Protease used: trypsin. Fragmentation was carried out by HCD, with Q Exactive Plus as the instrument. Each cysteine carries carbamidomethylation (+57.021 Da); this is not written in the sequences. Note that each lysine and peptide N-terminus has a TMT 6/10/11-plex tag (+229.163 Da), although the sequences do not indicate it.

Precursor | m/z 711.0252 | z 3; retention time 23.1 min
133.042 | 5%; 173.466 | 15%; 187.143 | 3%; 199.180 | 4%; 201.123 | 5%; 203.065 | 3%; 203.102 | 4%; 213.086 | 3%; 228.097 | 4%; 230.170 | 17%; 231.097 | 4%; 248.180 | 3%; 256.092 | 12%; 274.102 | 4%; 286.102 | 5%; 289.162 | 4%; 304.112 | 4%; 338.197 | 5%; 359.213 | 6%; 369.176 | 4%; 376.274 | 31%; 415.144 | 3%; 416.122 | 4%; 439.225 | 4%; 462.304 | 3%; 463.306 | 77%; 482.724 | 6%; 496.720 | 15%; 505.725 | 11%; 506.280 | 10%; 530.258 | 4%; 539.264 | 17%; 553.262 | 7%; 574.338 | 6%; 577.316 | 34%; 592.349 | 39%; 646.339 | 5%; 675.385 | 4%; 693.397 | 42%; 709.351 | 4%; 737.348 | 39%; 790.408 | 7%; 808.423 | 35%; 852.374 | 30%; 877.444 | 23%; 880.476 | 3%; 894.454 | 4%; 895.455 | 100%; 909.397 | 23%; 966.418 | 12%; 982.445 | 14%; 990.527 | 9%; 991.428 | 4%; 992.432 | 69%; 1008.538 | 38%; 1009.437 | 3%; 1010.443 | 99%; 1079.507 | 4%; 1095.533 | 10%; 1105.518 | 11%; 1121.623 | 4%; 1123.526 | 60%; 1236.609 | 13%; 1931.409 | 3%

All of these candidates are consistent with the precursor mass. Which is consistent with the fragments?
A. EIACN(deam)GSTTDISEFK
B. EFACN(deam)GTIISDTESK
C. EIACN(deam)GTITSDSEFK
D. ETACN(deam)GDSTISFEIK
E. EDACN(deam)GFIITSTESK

(B)

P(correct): 99%
Explained peaks:
ion	m/z
C(cam) immonium	133.04
internal IS	201.12
internal SD	203.07
internal TE-CO	203.10
internal TE-H2O	213.09
whole tag	230.17
internal TE	231.10
internal N(deam)GT-H2O	256.09
internal N(deam)GT	274.10
internal SDT-H2O	286.10
internal SDT	304.11
y4-H2O^2	338.20
b1	359.21
y1	376.27
y6-H2O^2	439.23
y2	463.31
b2	506.28
y3-H2O	574.34
b3	577.32
y3	592.35
y4-H2O	675.39
y4	693.40
a4	709.35
b4	737.35
y5-H2O	790.41
y5	808.42
b5	852.37
y6-H2O	877.44
y6	895.46
b6	909.40
a7	982.45
y7-H2O	990.53
b7-H2O	992.43
y7	1008.54
b7	1010.44
a8	1095.53
b8-H2O	1105.52
y8	1121.62
b8	1123.53
b9	1236.61